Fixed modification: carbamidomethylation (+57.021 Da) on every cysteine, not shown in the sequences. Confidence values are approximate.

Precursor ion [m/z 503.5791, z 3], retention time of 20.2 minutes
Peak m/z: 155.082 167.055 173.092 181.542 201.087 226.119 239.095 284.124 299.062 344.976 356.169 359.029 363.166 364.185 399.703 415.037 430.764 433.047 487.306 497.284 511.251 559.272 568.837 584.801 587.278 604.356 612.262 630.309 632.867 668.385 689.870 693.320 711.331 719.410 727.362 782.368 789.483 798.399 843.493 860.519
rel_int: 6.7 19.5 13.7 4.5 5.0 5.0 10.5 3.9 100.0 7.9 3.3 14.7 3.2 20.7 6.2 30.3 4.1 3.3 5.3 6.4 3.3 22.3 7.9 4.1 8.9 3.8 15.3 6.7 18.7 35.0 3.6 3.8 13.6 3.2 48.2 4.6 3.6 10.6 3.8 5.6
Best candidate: AEAGPEGVAPAPEGEK - 90%
Monoisotopic mass: 1507.7155 Da
Mass error: +0.0 ppm
Share of listed intensity explained: 36%
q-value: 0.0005
Protein: Hypoxia up-regulated protein 1 (HYOU1, Q9Y4L1)
Measured neutral mass: 1507.715 Da
Order not shown by the fragments: A1-E2, A3-G7, P12-K16
What each peak is: y5 at 559.272, y6 +A at 630.309, y7 +P at 727.362, y7 2+ at 364.185, y8 +A at 798.399, y8 2+ at 399.703, b2 +AE at 201.087, b7 at 612.262, b8 +V at 711.331, b9 +A at 782.368, b8-H2O at 693.320, a2 at 173.092, internal-AGP at 226.119, internal-GPE at 284.124

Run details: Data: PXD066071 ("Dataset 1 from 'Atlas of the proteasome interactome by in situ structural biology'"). Species of origin: Homo sapiens. Sample conditions: treatment: in situ SDA crosslinking with UV; fraction: SEC fraction 9. Proteolytic enzyme: trypsin. The instrument in this experiment was Orbitrap Eclipse.